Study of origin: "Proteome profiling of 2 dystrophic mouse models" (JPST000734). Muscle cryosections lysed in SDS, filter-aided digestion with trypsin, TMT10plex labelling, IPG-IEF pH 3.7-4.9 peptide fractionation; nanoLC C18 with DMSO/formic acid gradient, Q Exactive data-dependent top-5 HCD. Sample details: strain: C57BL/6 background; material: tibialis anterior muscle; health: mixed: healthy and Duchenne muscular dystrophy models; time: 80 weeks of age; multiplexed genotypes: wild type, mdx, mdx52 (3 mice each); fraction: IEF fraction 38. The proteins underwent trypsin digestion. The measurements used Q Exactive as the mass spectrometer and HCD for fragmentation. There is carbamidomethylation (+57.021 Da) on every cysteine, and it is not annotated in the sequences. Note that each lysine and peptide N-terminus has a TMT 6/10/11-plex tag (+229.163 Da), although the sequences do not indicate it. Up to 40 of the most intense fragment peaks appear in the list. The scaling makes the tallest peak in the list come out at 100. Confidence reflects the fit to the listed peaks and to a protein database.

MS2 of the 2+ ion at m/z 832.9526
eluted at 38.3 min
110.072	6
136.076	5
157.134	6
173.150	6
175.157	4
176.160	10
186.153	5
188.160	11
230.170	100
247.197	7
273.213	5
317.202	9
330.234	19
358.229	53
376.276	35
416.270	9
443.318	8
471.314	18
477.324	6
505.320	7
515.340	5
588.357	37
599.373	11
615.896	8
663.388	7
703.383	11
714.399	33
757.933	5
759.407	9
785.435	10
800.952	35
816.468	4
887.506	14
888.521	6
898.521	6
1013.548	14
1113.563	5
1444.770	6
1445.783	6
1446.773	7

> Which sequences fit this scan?
1) QIQDAIDM(+15.99)EK (99%)

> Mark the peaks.
230.170 = whole tag, 330.234 = a1, 358.229 = b1, 376.276 = y1, 443.318 = a2, 471.314 = b2, 505.320 = y2, 588.357 = y3-CH4SO, 599.373 = b3, 703.383 = y4-CH4SO, 714.399 = b4, 785.435 = b5, 800.952 = precursor-CH4SO++, 816.468 = y5-CH4SO, 887.506 = y6-CH4SO, 898.521 = b6, 1013.548 = b7